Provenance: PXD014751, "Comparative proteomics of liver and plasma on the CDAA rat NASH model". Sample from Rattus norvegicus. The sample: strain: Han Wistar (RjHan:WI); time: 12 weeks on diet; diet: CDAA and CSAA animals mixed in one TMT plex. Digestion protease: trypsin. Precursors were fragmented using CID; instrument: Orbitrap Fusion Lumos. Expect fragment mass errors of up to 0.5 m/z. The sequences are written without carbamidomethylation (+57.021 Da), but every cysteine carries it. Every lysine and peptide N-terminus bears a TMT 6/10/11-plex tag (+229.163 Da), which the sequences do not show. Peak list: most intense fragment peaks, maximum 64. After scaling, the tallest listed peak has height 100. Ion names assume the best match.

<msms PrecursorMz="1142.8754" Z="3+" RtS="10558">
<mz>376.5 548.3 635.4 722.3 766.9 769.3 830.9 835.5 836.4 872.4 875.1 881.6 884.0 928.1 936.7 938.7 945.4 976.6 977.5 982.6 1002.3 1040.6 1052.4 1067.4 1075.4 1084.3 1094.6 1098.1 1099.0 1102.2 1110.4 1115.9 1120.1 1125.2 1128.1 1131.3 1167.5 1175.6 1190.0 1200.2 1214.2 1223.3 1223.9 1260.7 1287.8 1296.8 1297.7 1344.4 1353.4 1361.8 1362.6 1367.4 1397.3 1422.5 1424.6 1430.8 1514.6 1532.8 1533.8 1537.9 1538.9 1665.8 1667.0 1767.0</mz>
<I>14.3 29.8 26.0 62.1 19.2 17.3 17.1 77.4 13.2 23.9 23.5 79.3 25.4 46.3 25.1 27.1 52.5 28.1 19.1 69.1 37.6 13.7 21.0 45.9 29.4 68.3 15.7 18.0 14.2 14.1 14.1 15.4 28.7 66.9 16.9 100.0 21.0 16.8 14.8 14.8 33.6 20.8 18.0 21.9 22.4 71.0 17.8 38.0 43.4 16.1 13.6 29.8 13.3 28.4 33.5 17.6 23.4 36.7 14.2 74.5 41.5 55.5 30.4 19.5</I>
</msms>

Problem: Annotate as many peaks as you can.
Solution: 548.3: y(3) | 635.4: y(4) | 722.3: y(5) | 835.5: y(6) | 982.6: y(7) | 1260.7: y(9) | 1361.8: y(10) | 1532.8: y(12) | 766.9: y(12)^2 | 830.9: y(13)^2 | 881.6: y(14)^2 | 945.4: y(15)^2 | 1002.3: y(16)^2 | 1367.4: y(22)^2 | 1052.4: b(7) | 1167.5: b(8) | 1424.6: b(10) | 1537.9: b(11) | 1665.8: b(12) | 884.0: b(13)^2 | 976.6: b(15)^2 | 1084.3: b(17)^2 | 1223.3: b(19)^2 | 1296.8: b(20)^2 | 1353.4: b(21)^2 | 872.4: y(14)-18^2 | 936.7: y(15)-18^2 | 875.1: b(13)-18^2 | 1214.2: b(19)-18^2 | 1287.8: b(20)-18^2 | 1344.4: b(21)-18^2 | 836.4: y(6) M+1 | 1533.8: y(12) M+1 | 1538.9: b(11) M+1

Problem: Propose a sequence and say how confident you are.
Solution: TEFSTQEDEQLQTQGNTDYFLSSGDK - high